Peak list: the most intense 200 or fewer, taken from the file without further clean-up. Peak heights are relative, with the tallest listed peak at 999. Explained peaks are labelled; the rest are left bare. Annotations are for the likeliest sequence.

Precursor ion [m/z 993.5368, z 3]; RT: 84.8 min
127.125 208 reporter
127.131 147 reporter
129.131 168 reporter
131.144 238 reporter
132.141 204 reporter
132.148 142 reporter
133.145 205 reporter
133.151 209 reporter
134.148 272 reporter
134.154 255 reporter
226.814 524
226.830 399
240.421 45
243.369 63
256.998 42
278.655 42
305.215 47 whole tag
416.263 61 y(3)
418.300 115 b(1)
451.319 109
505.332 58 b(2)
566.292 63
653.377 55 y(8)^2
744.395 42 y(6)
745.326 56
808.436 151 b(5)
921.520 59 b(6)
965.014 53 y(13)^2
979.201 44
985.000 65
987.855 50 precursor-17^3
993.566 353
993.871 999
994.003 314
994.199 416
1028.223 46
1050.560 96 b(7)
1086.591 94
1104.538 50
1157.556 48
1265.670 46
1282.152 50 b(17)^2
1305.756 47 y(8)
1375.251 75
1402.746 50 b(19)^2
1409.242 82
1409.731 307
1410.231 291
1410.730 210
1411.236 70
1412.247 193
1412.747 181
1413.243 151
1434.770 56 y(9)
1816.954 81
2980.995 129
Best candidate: [+304.2071]-LSTSDLEISFFEK[+304.2071]EEAQQLR
Confidence: almost certain
Modified residues: a TMTpro tag on the N-terminus and a TMTpro tag on K13; Monoisotopic mass: 2977.5894 Da; Precursor error: -0.3 ppm; Explained intensity: 35%; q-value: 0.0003; Taxon: Bdellovibrio bacteriovorus

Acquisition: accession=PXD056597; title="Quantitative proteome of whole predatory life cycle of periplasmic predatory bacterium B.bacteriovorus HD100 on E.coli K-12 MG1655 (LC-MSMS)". The sample under study is from Bdellovibrio bacteriovorus HD100. Sample details: strain: HD100 and K-12 MG1655; material: cell pellet; genotype: wild type; medium: Ca/HEPES buffer. The enzyme used for digestion was trypsin. The mass spectrometer was Orbitrap Fusion Lumos.